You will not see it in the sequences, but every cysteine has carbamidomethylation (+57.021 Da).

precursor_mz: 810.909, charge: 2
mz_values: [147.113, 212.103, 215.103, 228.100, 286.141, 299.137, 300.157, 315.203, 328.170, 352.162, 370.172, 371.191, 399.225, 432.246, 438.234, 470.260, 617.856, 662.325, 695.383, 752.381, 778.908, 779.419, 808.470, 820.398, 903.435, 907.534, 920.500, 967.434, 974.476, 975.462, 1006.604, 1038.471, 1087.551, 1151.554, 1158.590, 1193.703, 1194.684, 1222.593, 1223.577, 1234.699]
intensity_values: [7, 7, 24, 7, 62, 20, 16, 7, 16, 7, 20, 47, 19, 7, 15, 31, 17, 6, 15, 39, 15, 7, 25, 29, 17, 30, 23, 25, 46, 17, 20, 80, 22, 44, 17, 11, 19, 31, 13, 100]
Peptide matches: {"VDALAIAM(+15.99)GTSHGAYK": "99%"}
Mods: oxidation on M8
Elemental formula: C70H113N19O23S
Protein's organism: Brucella abortus
Order taken from the database: V1-D2, G9-T10, S11-H12, G13-Y15
Fragment assignments:
y1+ 147.113
b2+ 215.103
b3+ 286.141
DAL internal 300.157
DALA internal 371.191
b4+ 399.225
y4+ 438.234
b5+ 470.260
y6+ 662.325
precursor-CH4SO++ 778.908
y8+ 820.398
y9-CH4SO+ 903.435
y9+ 967.434
y10-CH4SO+ 974.476
y10+ 1038.471
y11-CH4SO+ 1087.551
y11+ 1151.554
y12-CH4SO+ 1158.590
y12+ 1222.593
Likely interfering peptide: ASGTAPMVVLATAHPAK, 2+, precursor 811.44. Ions: y3+ 315.203, y7+ 695.383, y8+ 808.470, y9+ 907.534, y10+ 1006.604, y12+ 1234.699

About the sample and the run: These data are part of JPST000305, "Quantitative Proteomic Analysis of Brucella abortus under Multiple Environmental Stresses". This sample is of Brucella abortus origin. Sample conditions: strain: 104-M; material: cells. Digestion enzyme: trypsin. These spectra were measured on Q Exactive.